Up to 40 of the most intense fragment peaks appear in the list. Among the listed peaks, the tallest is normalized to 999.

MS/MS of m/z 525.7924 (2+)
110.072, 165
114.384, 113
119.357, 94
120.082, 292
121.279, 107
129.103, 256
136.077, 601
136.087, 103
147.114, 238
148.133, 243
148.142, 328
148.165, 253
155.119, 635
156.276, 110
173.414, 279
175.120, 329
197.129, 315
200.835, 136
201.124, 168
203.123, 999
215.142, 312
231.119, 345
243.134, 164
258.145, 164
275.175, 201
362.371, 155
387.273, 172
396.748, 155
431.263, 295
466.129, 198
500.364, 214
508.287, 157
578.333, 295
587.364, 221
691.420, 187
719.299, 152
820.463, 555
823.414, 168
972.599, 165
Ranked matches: {"VMEIFGVQK": 0.99}
Monoisotopic mass: 1049.5580 Da
Precursor error: +11.7 ppm
Backbone bonds with an ion: 6 of 8
Order not fixed by the main ion series: V1-M2, G6-V7
Matched peaks: [(120.08, "imm. F"), (129.10, "y1-H2O"), (147.11, "y1"), (203.12, "a2"), (231.12, "b2"), (258.15, "y2-NH3"), (275.18, "y2"), (431.26, "y4"), (578.33, "y5"), (691.42, "y6"), (820.46, "y7")]

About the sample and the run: Enzymatic digestion was performed using trypsin. Spectra from Orbitrap Fusion, fragmentation method HCD.